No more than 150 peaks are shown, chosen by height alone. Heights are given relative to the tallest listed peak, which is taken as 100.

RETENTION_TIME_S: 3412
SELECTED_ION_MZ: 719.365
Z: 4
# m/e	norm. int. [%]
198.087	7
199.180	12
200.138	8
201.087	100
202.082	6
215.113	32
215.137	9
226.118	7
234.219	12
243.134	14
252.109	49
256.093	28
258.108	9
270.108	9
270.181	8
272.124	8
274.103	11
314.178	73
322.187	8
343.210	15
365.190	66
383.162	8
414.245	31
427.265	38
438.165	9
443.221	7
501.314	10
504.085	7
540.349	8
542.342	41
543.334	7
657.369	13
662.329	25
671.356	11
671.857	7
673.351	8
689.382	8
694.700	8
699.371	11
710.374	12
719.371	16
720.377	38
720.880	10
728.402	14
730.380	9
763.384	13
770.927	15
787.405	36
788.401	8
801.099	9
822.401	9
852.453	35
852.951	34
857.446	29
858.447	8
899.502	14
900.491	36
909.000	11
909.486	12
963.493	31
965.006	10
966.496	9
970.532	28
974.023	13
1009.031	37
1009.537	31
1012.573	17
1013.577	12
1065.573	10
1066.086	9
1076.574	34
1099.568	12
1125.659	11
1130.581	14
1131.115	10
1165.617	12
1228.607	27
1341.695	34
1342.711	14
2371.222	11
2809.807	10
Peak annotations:
200.138 int AK
201.087 b2
215.137 int EL-CO
243.134 int EL
256.093 int EGS-H2O
258.108 b3
272.124 int EAA
274.103 int EGS
343.210 y3
414.245 y4
542.342 y5
657.369 y6
671.356 y12 2+
671.857 y12 2+ isotope
728.402 y7
770.927 y14 2+
801.099 y22 3+
852.453 y15 2+
852.951 y15 2+ isotope
857.446 y8
858.447 y8 isotope
900.491 y16-NH3 2+
909.000 y16 2+
965.006 y17-NH3 2+
970.532 y9
1009.031 y18 2+
1009.537 y18 2+ isotope
1065.573 y19 2+
1099.568 y10
1165.617 y21 2+
1228.607 y11
1341.695 y12
Peptide call: AEGSEAAELAEIYAKLEEIEADKAPAR
Reliability: secure, 99%
Molecular formula: C124H200N32O46
Bond coverage: 19 of 26
Protein's organism: Homo sapiens

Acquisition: The material is from Homo sapiens. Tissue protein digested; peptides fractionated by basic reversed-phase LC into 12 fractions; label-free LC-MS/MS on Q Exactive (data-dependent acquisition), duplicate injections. Conditions of this sample: material: lung tissue; clinical group: lung squamous cell carcinoma tumor; method: label-free LC-MS/MS, Q Exactive, basic reversed-phase fractionation; fraction: bRPLC fraction 01. Digestion was done with trypsin. Fragmentation | HCD.